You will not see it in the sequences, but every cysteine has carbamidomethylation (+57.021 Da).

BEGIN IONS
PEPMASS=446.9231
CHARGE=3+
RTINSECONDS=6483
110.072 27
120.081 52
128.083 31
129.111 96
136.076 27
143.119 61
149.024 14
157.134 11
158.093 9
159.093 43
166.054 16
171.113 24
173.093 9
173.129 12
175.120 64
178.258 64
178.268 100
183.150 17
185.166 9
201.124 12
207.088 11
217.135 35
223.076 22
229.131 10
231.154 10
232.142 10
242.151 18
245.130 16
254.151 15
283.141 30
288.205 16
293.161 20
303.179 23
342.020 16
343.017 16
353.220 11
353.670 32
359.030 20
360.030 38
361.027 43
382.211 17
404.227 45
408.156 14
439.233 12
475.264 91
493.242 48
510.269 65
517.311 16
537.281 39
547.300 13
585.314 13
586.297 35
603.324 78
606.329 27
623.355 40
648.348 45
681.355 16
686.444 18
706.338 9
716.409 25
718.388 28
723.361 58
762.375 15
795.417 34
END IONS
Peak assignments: 158.09: y1-NH3, 175.12: y1, 229.13: y2-NH3, 242.15: int. GAI, 283.14: b3, 293.16: y6-H2O++, 303.18: y3, 382.21: b4, 404.23: y4, 439.23: b5, 475.26: y5, 493.24: b6-NH3, 510.27: b6, 585.31: y6-H2O, 586.30: y6-NH3, 603.32: y6, 606.33: b7-NH3, 623.36: b7, 716.41: y7
Proposed sequence: PANVGAILQATGAR
Probability: 0.99
Modifications: none
Molecular formula: C57H99N19O18
Share of listed intensity explained: 35%
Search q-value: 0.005
From protein: PF03932 family protein CutC (cutC, Q2KCX7)
Organism: Rhizobium etli
Measured neutral mass: 1337.747 Da
Residues the ladder does not order: P1-N3, G12-A13

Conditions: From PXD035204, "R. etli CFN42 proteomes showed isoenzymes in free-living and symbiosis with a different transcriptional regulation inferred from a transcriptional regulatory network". Species sampled: Rhizobium etli CFN 42. The sample: strain: CFN42; material: bacteroids from root nodules; setting: symbiosis with Phaseolus vulgaris; time: 18 days post-inoculation. Digestion: trypsin. Measured on LTQ (HCD).